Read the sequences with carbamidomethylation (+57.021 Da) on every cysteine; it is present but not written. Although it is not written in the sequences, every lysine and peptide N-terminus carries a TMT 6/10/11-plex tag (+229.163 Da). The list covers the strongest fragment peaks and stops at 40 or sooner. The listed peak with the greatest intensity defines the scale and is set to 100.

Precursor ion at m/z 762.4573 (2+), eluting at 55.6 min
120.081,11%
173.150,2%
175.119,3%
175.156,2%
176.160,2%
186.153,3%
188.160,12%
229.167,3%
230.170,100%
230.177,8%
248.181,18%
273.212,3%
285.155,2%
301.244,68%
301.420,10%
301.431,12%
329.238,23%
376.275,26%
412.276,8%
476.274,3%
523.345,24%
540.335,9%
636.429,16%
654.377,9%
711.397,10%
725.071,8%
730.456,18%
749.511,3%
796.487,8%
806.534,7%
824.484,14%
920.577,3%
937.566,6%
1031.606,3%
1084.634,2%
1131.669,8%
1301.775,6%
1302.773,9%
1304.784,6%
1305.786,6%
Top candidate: VM(ox)QNGLLFK
Estimated probability: 99%
Other contenders: -
Modifications: oxidation on M2
Theoretical neutral mass: 1522.8947 Da
Precursor error: +3.5 ppm
Explained intensity: 76%
Backbone bonds with an ion: 8 of 8
From protein: Glycerol-3-phosphate dehydrogenase 1-like protein (Gpd1l, Q3ULJ0)
Observed mass: 1522.900 Da
Residues whose order the peaks leave open: none
Assigned peaks: y1 376.275, y2 523.345, y3 636.429, y4 749.511, y5 806.534, y6 920.577, b1 329.238, b2 476.274, y7-NH3 1031.606, y8-CH4SO 1131.669, b2-CH4SO 412.276, b3-CH4SO 540.335, b4-CH4SO 654.377, b5-CH4SO 711.397, b6-CH4SO 824.484, b7-CH4SO 937.566, b8-CH4SO 1084.634, a1 301.244, precursor-CH4SO 2+ 730.456, int NGL 285.155, imm. F 120.081, cleaved tag 230.170

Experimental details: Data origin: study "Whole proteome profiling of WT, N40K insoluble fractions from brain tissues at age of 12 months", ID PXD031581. Sample from Mus musculus. Sample details: run type: fraction series; material: hippocampus; time: 12 months of age; extract: RIPA-insoluble fraction (8 M urea, 2% SDS); tmt mix: wild type and N40K transgenic; fraction: 36. The peptides result from digestion with trypsin. Spectra from Q Exactive HF, fragmentation method HCD.